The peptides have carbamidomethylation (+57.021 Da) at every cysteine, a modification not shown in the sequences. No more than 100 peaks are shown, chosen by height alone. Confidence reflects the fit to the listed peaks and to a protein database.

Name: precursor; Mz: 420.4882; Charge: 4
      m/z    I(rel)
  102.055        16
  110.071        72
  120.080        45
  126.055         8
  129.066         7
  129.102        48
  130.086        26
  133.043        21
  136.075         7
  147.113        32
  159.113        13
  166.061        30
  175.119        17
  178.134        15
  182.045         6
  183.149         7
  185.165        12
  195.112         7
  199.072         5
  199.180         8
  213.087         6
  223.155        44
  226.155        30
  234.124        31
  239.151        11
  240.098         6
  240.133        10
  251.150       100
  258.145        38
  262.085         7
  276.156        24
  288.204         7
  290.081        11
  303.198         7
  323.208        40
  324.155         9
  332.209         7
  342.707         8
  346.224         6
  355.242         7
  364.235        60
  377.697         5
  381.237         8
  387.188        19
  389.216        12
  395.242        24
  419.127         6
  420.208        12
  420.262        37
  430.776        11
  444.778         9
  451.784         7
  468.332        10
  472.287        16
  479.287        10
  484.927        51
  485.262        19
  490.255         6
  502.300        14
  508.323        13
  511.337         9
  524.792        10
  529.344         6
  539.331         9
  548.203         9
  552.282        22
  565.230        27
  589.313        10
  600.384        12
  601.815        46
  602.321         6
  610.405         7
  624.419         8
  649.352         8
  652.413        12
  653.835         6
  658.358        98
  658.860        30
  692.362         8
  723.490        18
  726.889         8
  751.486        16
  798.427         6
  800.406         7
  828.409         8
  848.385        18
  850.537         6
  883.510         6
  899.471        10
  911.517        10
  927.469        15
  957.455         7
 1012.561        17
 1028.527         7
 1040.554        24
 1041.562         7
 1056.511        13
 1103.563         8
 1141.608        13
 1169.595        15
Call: LLHLVVRPSVCEEK (secure)
Modifications: only the fixed ones
Molecular formula: C74H127N21O21S
Theoretical neutral mass: 1677.9236 Da
Error: +0.0 ppm
Intensity explained: 43%
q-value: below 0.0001
Protein: Transmembrane protein (TGME49_312150, A0A125YW17)
Position in protein: 365-378
Order not fixed by the main ion series: V6-R7, P8-S9, C11-E12
Marked peaks:
102.055	imm(E)
110.071	imm(H)
129.102	y1-18
130.086	y1-17
133.043	imm(C(cam))
147.113	y1
199.180	a2
258.145	y2-18
276.156	y2
346.224	b3-18
364.235	b3
387.188	y3-18
419.127	int(CEE)
468.332	int(LVVR)
484.927	y12^3+
485.262	y12^3+ iso1
508.323	b9^2+
548.203	y4-17
552.282	y9^2+
565.230	y4
601.815	y10^2+
602.321	y10^2+ iso1
649.352	y11-18^2+
658.358	y11^2+
658.860	y11^2+ iso1
726.889	y12^2+
848.385	y7
1103.563	y9

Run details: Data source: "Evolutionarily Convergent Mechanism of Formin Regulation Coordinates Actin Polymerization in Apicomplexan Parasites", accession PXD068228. In terms of species, the sample is from Toxoplasma gondii ME49. Recorded for this sample: strain: ME49; extract: in-gel tryptic digest. The protease here was trypsin. These spectra were measured on Orbitrap Eclipse.